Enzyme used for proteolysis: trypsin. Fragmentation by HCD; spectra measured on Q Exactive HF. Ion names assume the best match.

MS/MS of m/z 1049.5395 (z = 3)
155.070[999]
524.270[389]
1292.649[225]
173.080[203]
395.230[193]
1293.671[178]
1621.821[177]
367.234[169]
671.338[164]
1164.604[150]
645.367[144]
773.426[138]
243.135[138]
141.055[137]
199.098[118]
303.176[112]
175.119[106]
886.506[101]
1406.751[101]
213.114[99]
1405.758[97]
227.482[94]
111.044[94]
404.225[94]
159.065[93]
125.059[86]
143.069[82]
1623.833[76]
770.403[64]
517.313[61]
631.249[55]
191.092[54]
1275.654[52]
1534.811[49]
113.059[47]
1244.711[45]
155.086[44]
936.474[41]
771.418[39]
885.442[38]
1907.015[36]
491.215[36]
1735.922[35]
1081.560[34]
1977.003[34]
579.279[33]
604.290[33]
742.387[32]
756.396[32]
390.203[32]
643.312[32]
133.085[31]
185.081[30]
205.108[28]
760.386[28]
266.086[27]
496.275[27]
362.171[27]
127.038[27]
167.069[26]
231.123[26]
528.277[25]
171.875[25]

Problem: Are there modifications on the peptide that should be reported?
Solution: Yes. What should be reported: cyclisation to pyroglutamate on the N-terminus.

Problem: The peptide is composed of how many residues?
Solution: Residue count: 29.

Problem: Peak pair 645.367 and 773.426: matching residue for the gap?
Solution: Measured gap 128.059 versus residue mass 128.059: a match to glutamine (Q).

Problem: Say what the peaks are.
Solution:
175.119,y1
243.135,int LE
303.176,y3
362.171,int FVD
367.234,a4
390.203,int LEF
395.230,b4
404.225,y4
491.215,int EFVD
496.275,a5
517.313,y5
524.270,b5
645.367,y6
671.338,b6
756.396,y7-NH3
770.403,b7
773.426,y7
885.442,b8
886.506,y8
1081.560,b10-H2O
1164.604,y10
1275.654,y11-NH3
1292.649,y11
1405.758,y12
1406.751,y12 13C
1534.811,y13
1621.821,y14
1977.003,y18

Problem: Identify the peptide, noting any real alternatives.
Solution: [-17.0265]-QGLLEFVDITAAGNISEIQDYLQQLTGAR
Confidence: 99%
Lower-ranked matches: none close

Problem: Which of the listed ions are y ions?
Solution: y1, y3, y4, y5, y6, y7, y8, y10, y11, y12, y13, y14 and y18.